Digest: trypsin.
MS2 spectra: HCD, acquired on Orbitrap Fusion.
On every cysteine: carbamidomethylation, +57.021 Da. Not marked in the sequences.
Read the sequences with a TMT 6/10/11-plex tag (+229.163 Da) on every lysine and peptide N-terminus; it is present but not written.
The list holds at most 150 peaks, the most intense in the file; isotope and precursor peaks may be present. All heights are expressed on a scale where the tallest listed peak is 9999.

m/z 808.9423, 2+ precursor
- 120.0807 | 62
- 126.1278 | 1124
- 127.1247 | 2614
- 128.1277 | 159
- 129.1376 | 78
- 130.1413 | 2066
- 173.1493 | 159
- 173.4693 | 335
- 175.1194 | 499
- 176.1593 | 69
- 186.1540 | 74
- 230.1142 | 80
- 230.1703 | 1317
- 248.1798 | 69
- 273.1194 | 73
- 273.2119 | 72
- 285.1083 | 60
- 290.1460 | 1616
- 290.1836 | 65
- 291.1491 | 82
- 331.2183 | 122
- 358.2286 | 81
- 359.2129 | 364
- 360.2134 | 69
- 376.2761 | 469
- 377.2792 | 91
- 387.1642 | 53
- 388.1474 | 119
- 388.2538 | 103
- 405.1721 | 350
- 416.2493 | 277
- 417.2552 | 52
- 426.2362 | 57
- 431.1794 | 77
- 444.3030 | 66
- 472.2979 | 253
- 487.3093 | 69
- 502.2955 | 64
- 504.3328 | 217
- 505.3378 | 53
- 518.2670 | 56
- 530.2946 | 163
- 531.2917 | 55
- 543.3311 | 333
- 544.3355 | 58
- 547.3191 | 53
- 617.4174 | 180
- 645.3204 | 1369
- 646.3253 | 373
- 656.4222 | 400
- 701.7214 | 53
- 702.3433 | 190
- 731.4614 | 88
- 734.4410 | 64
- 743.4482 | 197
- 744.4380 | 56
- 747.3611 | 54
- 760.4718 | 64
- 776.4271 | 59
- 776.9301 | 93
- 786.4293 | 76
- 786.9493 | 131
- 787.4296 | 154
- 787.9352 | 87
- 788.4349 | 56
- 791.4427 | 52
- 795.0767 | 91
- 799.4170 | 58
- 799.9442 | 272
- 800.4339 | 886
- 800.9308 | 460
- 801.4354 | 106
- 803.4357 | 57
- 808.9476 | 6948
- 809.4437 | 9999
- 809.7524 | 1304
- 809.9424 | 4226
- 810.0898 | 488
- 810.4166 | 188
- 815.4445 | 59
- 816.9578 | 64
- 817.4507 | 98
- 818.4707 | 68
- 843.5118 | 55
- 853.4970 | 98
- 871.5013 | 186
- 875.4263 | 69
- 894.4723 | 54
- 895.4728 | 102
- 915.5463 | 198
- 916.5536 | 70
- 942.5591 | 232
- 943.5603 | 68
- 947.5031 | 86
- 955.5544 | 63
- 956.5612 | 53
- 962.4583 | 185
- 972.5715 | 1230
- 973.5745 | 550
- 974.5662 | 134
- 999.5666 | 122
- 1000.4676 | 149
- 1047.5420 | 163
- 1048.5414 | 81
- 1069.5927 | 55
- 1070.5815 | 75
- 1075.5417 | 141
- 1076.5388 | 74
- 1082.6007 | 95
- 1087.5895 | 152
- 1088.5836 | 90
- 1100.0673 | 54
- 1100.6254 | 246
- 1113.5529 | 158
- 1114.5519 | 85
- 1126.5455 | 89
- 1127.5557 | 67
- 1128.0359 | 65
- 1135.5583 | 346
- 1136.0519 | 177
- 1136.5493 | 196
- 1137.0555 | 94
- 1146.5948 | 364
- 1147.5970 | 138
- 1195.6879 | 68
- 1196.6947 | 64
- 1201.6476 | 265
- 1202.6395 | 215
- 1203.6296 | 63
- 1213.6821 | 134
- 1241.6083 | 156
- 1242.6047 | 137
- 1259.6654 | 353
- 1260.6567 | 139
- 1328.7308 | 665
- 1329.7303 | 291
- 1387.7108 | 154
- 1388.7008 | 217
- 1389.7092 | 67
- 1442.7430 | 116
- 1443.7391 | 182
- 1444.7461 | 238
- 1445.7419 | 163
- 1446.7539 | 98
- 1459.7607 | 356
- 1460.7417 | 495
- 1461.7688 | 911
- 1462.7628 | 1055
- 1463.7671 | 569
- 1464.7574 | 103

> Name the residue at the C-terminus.
Residue: arginine (R).

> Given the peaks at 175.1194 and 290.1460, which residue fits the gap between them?
The spacing of 115.0266 matches aspartate (D), whose residue mass is 115.0269.

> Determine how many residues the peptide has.
13 residues in total.

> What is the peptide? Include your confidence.
- EIALSQAGTINDR: near certain, 99%

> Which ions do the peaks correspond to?
mz,ion
809.4437,prec 2+ isotope
808.9476,prec 2+
809.9424,prec 2+ 2nd isotope
127.1247,tag reporter
130.1413,tag reporter
290.1460,y2
230.1703,whole tag
126.1278,tag reporter
800.4339,prec-NH3 2+
175.1194,y1
800.9308,prec-NH3 2+ isotope
656.4222,b4
359.2129,b1
543.3311,b3
799.9442,prec-H2O 2+
472.2979,b2
1100.6254,b9
1444.7461,b12 2nd isotope
942.5591,b7
743.4482,b5
871.5013,b6
1443.7391,b12 isotope
1445.7419,b12 3rd isotope
128.1277,tag reporter
1213.6821,b10
331.2183,a1
999.5666,b8
1442.7430,b12
801.4354,prec-NH3 2+ 2nd isotope
853.4970,b6-H2O
1082.6007,b9-H2O
291.1491,y2 isotope
230.1142,internal-AGT
129.1376,tag reporter
273.1194,y2-NH3
360.2134,b1 isotope
1195.6879,b10-H2O
943.5603,b7 isotope
444.3030,a2
1196.6947,b10-H2O isotope
544.3355,b3 isotope
843.5118,a6
387.1642,y3-NH3